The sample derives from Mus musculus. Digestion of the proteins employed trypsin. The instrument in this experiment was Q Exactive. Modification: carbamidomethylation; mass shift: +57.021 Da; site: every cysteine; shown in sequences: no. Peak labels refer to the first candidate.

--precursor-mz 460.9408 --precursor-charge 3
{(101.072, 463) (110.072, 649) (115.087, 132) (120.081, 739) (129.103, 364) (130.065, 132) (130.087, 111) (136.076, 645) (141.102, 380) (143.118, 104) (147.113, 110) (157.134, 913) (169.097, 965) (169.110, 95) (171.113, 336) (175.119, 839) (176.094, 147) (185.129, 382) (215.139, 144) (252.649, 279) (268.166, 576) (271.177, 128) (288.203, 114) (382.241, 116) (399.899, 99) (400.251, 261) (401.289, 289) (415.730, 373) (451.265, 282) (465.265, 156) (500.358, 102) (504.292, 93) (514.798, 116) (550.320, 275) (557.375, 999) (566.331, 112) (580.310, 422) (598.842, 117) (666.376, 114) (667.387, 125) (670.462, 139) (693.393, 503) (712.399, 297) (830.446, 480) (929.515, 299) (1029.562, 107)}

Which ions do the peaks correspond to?
- 175.119: y1
- 451.265: y3
- 580.310: y4
- 693.393: y5
- 830.446: y6
- 415.730: y6++
- 929.515: y7
- 465.265: y7++
- 514.798: y8++
- 550.320: y9++
- 598.842: y10++
- 185.129: b2
- 157.134: a2
- 141.102: AP-CO internal
- 143.118: AV-CO internal
- 169.097: AP internal
- 171.113: AV internal
- 268.166: PAV internal
- 504.292: PAVVH internal
- 110.072: imm H
- 136.076: imm Y

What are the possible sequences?
IAPAVVHIELYR (confident)

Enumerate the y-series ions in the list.
y1, y3, y4, y5, y6, y7, y8, y9 and y10.

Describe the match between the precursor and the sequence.
Using the theoretical m/z of 460.9381, one obtains an error of +5.8 ppm.

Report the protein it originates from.
Serine protease HTRA1 (Htra1, Q9R118), residues 179 to 190.

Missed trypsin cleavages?
No, none.